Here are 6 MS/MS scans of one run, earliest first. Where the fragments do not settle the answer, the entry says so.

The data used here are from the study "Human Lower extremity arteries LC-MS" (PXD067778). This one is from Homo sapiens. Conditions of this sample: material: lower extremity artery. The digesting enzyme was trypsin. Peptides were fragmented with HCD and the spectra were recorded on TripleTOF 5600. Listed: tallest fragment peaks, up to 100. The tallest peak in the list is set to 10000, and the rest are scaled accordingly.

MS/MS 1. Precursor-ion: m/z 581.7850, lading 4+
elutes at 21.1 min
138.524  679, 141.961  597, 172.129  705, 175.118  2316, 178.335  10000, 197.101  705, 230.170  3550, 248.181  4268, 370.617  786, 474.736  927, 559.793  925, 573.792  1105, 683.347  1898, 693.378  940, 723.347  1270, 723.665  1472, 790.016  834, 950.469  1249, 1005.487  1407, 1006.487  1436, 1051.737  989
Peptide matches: unassigned

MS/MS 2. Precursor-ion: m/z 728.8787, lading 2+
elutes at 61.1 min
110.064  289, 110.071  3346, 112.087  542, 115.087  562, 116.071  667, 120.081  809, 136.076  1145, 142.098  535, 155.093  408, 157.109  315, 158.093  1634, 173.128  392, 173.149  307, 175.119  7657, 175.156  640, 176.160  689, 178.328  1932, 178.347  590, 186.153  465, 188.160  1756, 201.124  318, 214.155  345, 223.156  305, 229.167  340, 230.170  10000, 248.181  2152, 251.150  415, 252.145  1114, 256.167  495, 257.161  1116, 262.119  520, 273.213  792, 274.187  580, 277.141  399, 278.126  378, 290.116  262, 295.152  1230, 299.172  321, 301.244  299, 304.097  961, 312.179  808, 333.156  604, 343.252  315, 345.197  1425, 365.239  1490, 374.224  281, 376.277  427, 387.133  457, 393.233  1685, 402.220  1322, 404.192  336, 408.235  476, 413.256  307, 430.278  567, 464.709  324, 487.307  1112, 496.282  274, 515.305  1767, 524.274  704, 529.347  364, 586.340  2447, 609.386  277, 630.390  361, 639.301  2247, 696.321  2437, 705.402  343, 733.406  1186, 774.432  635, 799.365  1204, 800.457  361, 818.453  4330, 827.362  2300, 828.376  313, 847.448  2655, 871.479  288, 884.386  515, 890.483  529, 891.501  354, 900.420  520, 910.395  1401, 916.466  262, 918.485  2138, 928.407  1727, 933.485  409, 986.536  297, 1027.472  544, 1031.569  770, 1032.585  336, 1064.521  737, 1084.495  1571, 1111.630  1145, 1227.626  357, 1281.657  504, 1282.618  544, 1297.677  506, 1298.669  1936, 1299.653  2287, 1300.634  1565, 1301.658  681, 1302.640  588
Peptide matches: {"(tmt)-YMDGMTVGVVR": 0.99}
Mass error: +0.8 ppm | Matched intensity: 48% | Protein's organism: Homo sapiens
Annotation: 230.170 [tag ion], 175.119 [y1+], 818.453 [y8+], 696.321 [b4+], 827.362 [b5+], 639.301 [b3+], 928.407 [b6+], 393.233 [b1+], 158.093 [y1-NH3+], 1084.495 [b8+], 365.239 [a1+], 910.395 [b6-H2O+], 799.365 [a5+], 136.076 [imm Y], 257.161 [y2-NH3+], 304.097 [int(MDG)], 1064.521 [y10+], 524.274 [b2+], 274.187 [y2+], 430.278 [y4+], 1282.618 [b10+], 1027.472 [b7+], 112.087 [imm R-NH3], 900.420 [a6+], 256.167 [int(VGV)], 933.485 [y9+], 529.347 [y5+], 630.390 [y6+], 157.109 [y1-H2O+], 413.256 [y4-NH3+], 496.282 [a2+], 916.466 [y9-NH3+], 290.116 [int(GMT)]

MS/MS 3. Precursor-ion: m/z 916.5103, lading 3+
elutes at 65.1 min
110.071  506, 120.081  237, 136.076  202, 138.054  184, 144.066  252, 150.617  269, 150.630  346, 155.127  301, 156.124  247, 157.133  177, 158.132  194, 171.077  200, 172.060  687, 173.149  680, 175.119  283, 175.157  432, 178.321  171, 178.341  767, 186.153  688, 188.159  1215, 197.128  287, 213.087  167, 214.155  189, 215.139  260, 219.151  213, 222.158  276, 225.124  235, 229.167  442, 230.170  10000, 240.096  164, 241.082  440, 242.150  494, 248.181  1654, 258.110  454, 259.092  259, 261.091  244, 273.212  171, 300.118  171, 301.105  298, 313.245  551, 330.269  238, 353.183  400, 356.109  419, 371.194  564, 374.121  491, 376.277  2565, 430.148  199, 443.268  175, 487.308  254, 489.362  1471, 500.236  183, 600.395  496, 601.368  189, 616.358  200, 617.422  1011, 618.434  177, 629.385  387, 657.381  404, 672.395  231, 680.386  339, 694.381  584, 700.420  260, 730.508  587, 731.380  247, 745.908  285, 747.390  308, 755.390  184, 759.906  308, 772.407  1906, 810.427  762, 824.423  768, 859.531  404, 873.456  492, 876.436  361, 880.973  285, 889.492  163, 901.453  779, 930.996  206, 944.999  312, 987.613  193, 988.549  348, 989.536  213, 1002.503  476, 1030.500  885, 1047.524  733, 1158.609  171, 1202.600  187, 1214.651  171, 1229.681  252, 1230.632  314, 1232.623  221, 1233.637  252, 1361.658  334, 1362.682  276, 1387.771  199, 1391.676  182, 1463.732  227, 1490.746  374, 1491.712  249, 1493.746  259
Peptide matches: unknown

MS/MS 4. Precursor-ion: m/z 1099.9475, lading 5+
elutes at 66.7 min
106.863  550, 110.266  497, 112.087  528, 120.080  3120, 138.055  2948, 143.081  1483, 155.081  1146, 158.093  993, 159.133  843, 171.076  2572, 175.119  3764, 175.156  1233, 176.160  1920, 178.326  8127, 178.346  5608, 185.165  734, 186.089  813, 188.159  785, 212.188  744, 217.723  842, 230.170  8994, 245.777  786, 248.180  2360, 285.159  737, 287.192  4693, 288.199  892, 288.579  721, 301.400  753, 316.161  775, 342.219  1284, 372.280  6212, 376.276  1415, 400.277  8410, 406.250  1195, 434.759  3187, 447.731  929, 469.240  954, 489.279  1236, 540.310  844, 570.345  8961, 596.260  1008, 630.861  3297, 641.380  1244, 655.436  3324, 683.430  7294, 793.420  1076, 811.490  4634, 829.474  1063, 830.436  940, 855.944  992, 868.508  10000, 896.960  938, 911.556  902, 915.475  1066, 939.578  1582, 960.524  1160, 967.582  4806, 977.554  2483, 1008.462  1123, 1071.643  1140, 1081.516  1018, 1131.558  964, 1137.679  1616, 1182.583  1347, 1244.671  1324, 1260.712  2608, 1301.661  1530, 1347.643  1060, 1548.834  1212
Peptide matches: no reliable match

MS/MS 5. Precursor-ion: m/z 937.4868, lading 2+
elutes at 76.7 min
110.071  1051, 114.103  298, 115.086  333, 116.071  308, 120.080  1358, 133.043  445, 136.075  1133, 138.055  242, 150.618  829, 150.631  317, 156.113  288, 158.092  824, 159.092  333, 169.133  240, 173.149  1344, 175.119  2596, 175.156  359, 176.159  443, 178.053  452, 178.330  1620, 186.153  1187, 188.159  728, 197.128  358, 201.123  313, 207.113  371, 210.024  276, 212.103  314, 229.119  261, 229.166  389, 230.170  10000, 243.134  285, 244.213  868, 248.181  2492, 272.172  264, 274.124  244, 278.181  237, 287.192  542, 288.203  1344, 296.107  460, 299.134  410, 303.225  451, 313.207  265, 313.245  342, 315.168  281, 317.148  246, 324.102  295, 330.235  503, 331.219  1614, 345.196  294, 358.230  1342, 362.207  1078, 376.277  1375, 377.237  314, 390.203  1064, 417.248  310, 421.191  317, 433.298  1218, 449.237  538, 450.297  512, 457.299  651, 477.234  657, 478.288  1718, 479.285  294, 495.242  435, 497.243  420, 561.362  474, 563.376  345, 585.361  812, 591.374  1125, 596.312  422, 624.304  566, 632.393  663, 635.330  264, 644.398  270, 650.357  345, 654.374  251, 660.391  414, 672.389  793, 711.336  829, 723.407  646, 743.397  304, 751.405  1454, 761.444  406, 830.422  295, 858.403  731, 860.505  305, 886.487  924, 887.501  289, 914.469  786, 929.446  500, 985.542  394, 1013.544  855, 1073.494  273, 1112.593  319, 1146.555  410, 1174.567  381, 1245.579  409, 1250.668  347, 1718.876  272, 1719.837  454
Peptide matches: {"(tmt)-C(cam)SFSFASGTAVLELR": 0.99}
Mass error: -0.9 ppm | Matched intensity: 34% | Protein's organism: Homo sapiens
Annotation: 230.170 [tag ion], 175.119 [y1+], 120.080 [imm F], 288.203 [y2+], 362.207 [a1+], 390.203 [b1+], 711.336 [b4+], 158.092 [y1-NH3+], 858.403 [b5+], 477.234 [b2+], 624.304 [b3+], 449.237 [a2+], 929.446 [b6+], 133.043 [imm C(cam)], 596.312 [a3+], 1245.579 [b10+], 1250.668 [y12+], 417.248 [y3+], 1073.494 [b8+]

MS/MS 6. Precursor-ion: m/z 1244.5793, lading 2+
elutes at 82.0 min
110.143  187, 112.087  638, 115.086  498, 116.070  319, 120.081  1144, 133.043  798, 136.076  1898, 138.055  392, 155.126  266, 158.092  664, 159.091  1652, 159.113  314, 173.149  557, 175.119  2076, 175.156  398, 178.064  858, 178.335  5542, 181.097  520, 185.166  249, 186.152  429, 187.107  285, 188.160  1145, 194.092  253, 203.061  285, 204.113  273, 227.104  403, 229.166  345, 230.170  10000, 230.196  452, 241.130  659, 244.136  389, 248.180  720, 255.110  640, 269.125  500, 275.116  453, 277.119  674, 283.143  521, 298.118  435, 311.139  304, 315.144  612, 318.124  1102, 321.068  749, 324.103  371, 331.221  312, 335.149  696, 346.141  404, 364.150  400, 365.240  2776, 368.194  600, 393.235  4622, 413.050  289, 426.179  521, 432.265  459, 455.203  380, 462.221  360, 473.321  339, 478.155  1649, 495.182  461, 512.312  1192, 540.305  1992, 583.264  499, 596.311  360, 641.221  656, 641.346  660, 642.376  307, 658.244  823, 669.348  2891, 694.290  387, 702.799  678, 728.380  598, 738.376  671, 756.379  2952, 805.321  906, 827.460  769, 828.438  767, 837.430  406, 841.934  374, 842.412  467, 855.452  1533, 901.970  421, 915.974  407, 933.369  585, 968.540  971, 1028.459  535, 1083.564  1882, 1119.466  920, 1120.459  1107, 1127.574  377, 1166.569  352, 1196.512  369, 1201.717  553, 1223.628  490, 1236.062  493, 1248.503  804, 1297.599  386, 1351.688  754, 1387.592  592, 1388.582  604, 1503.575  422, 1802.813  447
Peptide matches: unassigned